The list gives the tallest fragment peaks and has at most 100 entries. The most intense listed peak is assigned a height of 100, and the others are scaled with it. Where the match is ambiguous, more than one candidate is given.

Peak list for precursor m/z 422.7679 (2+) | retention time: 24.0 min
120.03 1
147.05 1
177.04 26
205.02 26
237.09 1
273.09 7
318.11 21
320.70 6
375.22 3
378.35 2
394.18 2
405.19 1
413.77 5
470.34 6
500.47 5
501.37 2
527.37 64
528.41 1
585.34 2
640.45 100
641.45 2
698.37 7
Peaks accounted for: 147.05: y1+, 527.37: y5+, 640.45: y6+, 320.70: y6++, 205.02: b1+, 318.11: b2+, 585.34: b5+, 698.37: b6+, 177.04: a1+, 413.77: prec-H2O++, 120.03: F immonium, 641.45: y6+ M+1
Rank 1: (cam)-FIIPGLK
Confidence in the match: very likely, 85%
Modifications: carbamidomethylation on the N-terminus; Elemental formula: C42H69N9O9; Calculated monoisotopic mass: 843.5218 Da; Intensity explained: 90%; Cleavages seen: 4 of 6; Taxon: Homo sapiens

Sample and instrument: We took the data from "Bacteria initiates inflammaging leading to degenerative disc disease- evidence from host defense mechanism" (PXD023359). Organism(s): Homo sapiens. Proteolytic enzyme: trypsin. Note that the data were acquired on LTQ Orbitrap Velos with CID fragmentation. The fragment scans are low resolution (about ±0.5 m/z).